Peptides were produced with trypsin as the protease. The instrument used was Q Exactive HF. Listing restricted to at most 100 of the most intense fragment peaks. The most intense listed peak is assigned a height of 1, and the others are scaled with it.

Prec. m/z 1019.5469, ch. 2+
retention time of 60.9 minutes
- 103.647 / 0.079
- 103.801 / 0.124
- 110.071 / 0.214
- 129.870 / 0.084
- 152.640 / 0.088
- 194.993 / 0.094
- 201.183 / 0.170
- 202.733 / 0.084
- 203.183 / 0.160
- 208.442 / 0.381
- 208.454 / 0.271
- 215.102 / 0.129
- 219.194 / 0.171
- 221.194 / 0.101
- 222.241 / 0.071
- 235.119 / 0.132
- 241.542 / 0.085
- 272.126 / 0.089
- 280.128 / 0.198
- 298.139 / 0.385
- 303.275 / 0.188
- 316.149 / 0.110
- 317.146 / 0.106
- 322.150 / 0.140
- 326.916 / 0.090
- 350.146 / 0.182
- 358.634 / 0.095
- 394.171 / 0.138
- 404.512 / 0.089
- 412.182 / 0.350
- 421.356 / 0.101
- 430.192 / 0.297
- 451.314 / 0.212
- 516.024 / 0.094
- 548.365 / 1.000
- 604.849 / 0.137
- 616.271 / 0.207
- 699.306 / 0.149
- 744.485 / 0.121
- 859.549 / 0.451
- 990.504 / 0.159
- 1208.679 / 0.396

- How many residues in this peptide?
  A total of 15 residues.

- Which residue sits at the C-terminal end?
  Lysine (K).

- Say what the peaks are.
  - immonium H, 110.071
- b(2), 215.102
- int. HP, 235.119
- b(3)-H2O, 298.139
- b(3), 316.149
- int. TTN, 317.146
- int. PDH, 350.146
- b(4)-H2O, 412.182
- b(4), 430.192
- y(1), 451.314
- y(2), 548.365
- y(8)^2, 604.849
- b(5), 616.271
- b(6)-H2O, 699.306
- y(4)-H2O, 744.485
- y(5), 859.549
- y(8), 1208.679

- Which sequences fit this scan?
  [Acetyl]-ATTNWTLPDHPTLPK[iTRAQ8plex]
Estimated confidence: very strong, 99%

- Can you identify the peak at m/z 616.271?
  The signal at m/z 616.271 corresponds to b(5), namely the first 5 residues (ATTNW), charge 1+.

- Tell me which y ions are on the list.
  y1, y2, y5 and y8.